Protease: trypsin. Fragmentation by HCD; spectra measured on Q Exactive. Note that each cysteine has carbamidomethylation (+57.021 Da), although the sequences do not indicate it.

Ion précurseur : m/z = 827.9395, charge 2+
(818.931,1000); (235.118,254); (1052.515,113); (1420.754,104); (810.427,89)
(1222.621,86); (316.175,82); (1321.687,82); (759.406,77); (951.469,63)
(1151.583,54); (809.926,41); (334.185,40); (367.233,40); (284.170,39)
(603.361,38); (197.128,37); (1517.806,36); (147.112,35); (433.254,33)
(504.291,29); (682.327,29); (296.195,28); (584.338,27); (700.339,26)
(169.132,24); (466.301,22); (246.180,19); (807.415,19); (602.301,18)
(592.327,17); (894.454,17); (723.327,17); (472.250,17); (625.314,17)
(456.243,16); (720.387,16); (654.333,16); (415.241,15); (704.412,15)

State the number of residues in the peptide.
Residues: 18.

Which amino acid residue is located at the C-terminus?
Residue: lysine (K).

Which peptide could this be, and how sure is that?
1) HPVVAVTGSSGAGTSTVK, probability 99%

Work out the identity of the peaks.
147.112 = y(1); 246.180 = y(2); 592.327 = y(6); 720.387 = y(8); 807.415 = y(9); 894.454 = y(10); 951.469 = y(11); 1052.515 = y(12); 1151.583 = y(13); 1222.621 = y(14); 1321.687 = y(15); 1420.754 = y(16); 1517.806 = y(17); 759.406 = y(17)(2+); 235.118 = b(2); 334.185 = b(3); 433.254 = b(4); 504.291 = b(5); 603.361 = b(6); 316.175 = b(3)-H2O; 415.241 = b(4)-H2O; 602.301 = b(14)-H2O(2+); 818.931 = p-H2O(2+); 169.132 = PV-CO internal; 197.128 = PV internal; 296.195 = PVV internal; 367.233 = PVVA internal; 466.301 = PVVAV internal

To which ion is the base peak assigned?
Peak at m/z 818.931, assigned p-H2O(2+): the whole peptide after loss of water.